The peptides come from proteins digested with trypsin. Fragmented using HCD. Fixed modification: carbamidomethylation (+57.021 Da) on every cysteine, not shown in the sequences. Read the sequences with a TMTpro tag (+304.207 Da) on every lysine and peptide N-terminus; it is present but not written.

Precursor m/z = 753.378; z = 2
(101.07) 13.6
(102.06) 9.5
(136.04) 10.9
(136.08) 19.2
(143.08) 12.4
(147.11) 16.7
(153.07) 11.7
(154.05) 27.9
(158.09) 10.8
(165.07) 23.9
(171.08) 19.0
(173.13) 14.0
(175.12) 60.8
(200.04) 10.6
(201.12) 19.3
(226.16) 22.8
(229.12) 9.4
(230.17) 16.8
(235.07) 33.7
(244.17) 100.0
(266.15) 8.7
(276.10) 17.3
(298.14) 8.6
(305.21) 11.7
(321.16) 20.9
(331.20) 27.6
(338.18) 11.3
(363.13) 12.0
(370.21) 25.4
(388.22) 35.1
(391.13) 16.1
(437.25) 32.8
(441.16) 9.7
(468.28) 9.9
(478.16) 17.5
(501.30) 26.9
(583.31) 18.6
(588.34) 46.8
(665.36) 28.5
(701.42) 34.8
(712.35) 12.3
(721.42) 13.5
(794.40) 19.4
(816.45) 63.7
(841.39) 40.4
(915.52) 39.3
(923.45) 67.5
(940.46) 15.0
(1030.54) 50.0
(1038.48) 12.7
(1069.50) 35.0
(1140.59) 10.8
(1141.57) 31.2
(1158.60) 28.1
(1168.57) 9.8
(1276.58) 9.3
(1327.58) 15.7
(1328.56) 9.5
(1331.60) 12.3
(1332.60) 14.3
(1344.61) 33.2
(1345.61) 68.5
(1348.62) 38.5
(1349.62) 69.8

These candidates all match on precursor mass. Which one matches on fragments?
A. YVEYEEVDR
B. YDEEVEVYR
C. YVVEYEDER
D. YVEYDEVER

Choice B, YDEEVEVYR. Per candidate, the matched b and y ions number 3 for A, 14 for B, 3 for C and 3 for D.

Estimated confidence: 99%
Peaks accounted for:
y1 +R 175.12
y2 +Y 338.18
y3 +V 437.25
y5 +VE 665.36
y6 +E 794.40
y7 +E 923.45
y8 +D 1038.48
b1 +Y 468.28
b2 +D 583.31
b3 +E 712.35
b4 +E 841.39
b5 +V 940.46
b6 +E 1069.50
b7 +V 1168.57
y1-NH3 158.09
y2-NH3 321.16
imm E 102.06
imm Y 136.08
intact tag 305.21